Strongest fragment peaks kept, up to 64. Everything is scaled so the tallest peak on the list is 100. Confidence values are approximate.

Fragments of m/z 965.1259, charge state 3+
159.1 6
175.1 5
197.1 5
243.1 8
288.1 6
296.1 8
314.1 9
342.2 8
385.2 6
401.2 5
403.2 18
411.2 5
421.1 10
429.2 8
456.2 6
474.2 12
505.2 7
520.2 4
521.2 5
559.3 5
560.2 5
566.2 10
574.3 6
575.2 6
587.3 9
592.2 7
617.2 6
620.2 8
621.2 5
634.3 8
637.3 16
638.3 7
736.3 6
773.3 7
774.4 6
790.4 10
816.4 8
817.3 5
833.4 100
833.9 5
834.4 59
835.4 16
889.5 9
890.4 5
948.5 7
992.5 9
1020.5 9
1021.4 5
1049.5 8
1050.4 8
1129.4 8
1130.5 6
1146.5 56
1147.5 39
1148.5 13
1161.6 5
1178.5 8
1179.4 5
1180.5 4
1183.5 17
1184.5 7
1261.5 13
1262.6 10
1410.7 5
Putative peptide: WSEAIADYNQVIELDPTDPVAYNNR (0.99)
Modified residues: none
Calculated monoisotopic mass: 2892.3566 Da
Intensity explained: 52%
Source protein: TPR repeat (Tery_1009, Q117D8)
Protein positions: 127-151
Order taken from the database: W1-A4, A6-D7, Y8-N9, V11-L14, Y22-N24
Marked peaks:
159.1 6 ?
175.1 5 y1
197.1 5 ?
243.1 8 ?
288.1 6 ?
296.1 8 ?
314.1 9 ?
342.2 8 ?
385.2 6 ?
401.2 5 ?
403.2 18 y3 or b3
411.2 5 ?
421.1 10 ?
429.2 8 ?
456.2 6 b4-H2O
474.2 12 b4
505.2 7 ?
520.2 4 ?
521.2 5 ?
559.3 5 ?
560.2 5 ?
566.2 10 y4
574.3 6 ?
575.2 6 ?
587.3 9 b5
592.2 7 ?
617.2 6 ?
620.2 8 y5-NH3
621.2 5 ?
634.3 8 ?
637.3 16 y5
638.3 7 y5 iso1
736.3 6 y6
773.3 7 b7
774.4 6 ?
790.4 10 ?
816.4 8 y7-NH3
817.3 5 y7-NH3 iso1
833.4 100 y7
833.9 5 ?
834.4 59 ?
835.4 16 ?
889.5 9 ?
890.4 5 ?
948.5 7 y8
992.5 9 ?
1020.5 9 ?
1021.4 5 ?
1049.5 8 y9
1050.4 8 b9
1129.4 8 ?
1130.5 6 ?
1146.5 56 y10
1147.5 39 y10 iso1
1148.5 13 ?
1161.6 5 b10-NH3
1178.5 8 b10
1179.4 5 b10 iso1
1180.5 4 ?
1183.5 17 ?
1184.5 7 ?
1261.5 13 y11
1262.6 10 y11 iso1
1410.7 5 ?

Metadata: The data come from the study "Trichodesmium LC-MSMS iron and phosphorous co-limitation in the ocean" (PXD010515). The biological material was derived from Trichodesmium erythraeum IMS101. Recorded for this sample: strain: IMS101. The peptides come from proteins digested with trypsin. Measurements were performed with Orbitrap Fusion as the instrument. MS2 resolution: low (0.5 m/z tolerance).